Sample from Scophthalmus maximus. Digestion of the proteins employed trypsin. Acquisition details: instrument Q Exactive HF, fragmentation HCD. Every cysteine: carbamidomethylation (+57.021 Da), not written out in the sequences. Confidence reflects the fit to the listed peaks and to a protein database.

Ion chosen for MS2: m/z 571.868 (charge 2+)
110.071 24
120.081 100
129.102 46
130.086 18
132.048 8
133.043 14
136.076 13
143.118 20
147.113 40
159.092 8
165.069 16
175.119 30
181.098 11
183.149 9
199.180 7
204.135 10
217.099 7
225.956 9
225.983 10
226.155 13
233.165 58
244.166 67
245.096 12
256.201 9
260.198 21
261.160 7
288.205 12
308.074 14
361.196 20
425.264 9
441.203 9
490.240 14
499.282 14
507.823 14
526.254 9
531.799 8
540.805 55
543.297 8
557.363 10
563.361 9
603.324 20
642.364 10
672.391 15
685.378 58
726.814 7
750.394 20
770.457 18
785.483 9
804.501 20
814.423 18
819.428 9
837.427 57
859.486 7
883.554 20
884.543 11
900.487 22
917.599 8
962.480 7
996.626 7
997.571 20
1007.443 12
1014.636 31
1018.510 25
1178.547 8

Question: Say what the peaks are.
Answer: y1 +K (147.113), y2 +L (260.198), y7 (804.501), y9 +PI (1014.636), y9++ (507.823), b2 +KP (226.155), b7 (770.457), b9 +IL (996.626), y1-H2O (129.102), y1-NH3 (130.086), precursor-NH3++ (563.361), PINFA internal (543.297), PINFAV internal (642.364), immonium F (120.081)

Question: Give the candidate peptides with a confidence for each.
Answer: KPINFAVILK
P(correct): 0.99
Another precursor seems to contribute: M[+15.9949]CSFLEWR, charge 2, m/z 572.75; its peaks: y1 (175.119), b2 (308.074), y2 (361.196), y3 (490.240), y4 (603.324), y5 (750.394), y6 (837.427)